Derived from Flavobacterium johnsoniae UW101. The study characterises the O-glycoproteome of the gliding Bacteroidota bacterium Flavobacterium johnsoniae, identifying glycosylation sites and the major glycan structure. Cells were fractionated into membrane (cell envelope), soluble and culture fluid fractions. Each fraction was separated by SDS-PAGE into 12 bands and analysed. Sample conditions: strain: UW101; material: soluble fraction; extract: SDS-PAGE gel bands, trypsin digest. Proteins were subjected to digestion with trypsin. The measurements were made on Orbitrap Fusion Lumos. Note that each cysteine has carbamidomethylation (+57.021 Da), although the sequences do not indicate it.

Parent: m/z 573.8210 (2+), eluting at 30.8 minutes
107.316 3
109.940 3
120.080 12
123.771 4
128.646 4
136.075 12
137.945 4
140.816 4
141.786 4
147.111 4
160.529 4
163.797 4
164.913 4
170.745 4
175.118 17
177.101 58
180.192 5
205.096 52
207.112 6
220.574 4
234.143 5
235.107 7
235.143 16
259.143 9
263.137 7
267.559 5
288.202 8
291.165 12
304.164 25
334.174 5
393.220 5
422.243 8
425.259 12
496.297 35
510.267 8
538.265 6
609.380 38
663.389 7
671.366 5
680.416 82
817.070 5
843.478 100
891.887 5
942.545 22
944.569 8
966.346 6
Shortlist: {"GFVYAIAHIR": "99%"}
Mass error: -6.2 ppm; Explained intensity: 83%; Cleavages seen: 8 of 9; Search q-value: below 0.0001; Source protein: Proline-specific endopeptidase (Fjoh_2556, A5FGU1); Protein positions: 480-489; Organism: Flavobacterium johnsoniae
Labelled peaks:
  120.080 imm. F
  136.075 imm. Y
  175.118 y1
  177.101 a2
  205.096 b2
  207.112 int(YA-CO)
  235.107 int(YA)
  235.143 int(VY-CO)
  263.137 int(VY)
  288.202 y2
  304.164 b3
  334.174 int(VYA)
  393.220 int(AIAH)
  422.243 y7²⁺
  425.259 y3
  496.297 y4
  510.267 a5
  538.265 b5
  609.380 y5
  663.389 y6-NH3
  680.416 y6
  843.478 y7
  942.545 y8